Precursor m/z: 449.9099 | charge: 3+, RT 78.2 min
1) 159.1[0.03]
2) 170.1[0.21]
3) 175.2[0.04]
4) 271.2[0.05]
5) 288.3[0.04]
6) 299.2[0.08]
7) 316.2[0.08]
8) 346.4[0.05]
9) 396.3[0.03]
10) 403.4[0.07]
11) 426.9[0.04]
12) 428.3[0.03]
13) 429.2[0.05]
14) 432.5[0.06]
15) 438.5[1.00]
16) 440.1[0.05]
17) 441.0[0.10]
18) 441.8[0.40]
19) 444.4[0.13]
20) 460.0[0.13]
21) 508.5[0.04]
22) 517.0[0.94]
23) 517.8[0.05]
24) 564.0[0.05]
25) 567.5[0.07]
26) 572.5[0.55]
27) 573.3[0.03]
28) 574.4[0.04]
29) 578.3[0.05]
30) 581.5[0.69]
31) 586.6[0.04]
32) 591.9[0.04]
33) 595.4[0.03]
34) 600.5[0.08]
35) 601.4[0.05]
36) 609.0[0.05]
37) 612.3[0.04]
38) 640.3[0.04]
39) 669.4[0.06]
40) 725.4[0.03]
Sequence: WENLNLQFKR - high, 99%
Monoisotopic mass: 1346.7095 Da; Error: -1.2 ppm
Ions assigned: 175.2: y(1), 346.4: y(5)++, 403.4: y(6)++, 460.0: y(7)++, 517.0: y(8)++, 581.5: y(9)++, 316.2: b(2), 572.5: y(9)-H2O++, 441.0: b(7)-H2O++, 444.4: precursor-H2O+++

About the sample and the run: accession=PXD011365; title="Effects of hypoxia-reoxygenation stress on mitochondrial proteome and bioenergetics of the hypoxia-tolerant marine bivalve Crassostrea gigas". Species sampled: Magallana gigas. The sample: material: gill mitochondria; extract: phosphoprotein-enriched mitochondrial proteins. Digest: trypsin. The fragmentation method was CID. The fragment scans are low resolution (about ±0.5 m/z).